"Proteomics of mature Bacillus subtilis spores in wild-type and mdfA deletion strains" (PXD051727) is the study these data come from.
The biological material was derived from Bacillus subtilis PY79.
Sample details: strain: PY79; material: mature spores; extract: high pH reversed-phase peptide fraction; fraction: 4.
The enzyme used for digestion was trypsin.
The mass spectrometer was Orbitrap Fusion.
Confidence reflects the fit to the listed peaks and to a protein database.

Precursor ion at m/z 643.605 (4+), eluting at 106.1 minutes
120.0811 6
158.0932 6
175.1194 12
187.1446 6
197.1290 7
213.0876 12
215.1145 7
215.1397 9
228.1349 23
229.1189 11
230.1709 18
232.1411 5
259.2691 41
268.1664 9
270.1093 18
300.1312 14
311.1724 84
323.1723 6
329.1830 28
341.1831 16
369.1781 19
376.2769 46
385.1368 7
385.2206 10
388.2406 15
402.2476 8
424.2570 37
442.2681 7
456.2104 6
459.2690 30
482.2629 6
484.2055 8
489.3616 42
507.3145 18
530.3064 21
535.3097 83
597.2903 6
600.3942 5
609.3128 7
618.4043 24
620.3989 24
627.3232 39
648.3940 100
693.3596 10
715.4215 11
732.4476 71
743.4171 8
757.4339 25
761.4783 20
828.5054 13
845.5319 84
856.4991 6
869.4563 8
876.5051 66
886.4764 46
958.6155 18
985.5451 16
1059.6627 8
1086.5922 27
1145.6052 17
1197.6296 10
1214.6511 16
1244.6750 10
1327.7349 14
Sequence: (+229.16)-GTFIIDPDGVIQTVEINAGGIGR
Confidence: almost certain
Modifications: a TMT 6/10/11-plex tag on the N-terminus; Chemical formula: C111[13C]4H188N29[15N]O36; Calculated monoisotopic mass: 2570.3907 Da; Explained intensity: 64%; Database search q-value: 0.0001; From protein: Alkyl hydroperoxide reductase C (ahpC, P80239); Residues: 121-143; Protein's organism: Bacillus subtilis; Neutral mass: 2570.391 Da; Stretches of unproven order: G1-T2, P7-G9, I16-N17, G20-I21
Peak assignments: y1 = 175.1194, y2 = 232.1411, y4 = 402.2476, y5 = 459.2690, y6 = 530.3064, y8 = 757.4339, y9 = 886.4764, y10 = 985.5451, y11 = 1086.5922, y12 = 1214.6511, y13 = 1327.7349, b2 = 388.2406, b3 = 535.3097, b4 = 648.3940, b5 = 761.4783, b6 = 876.5051, b9 = 1145.6052, b10 = 1244.6750, y1-NH3 = 158.0932, y2-NH3 = 215.1145, y4-NH3 = 385.2206, y7-NH3 = 627.3232, y9-NH3 = 869.4563, y12-NH3 = 1197.6296, a3 = 507.3145, a4 = 620.3989, int(DP) = 213.0876, int(IN) = 228.1349, int(ID) = 229.1189, int(PDG) = 270.1093, int(NAGG) = 300.1312, int(QTV-H2O) = 311.1724, int(QTV) = 329.1830, int(PDGV) = 369.1781, int(DPDG) = 385.1368, int(VIQT) = 442.2681, int(PDGVI) = 482.2629, F immonium = 120.0811, cleaved tag = 230.1709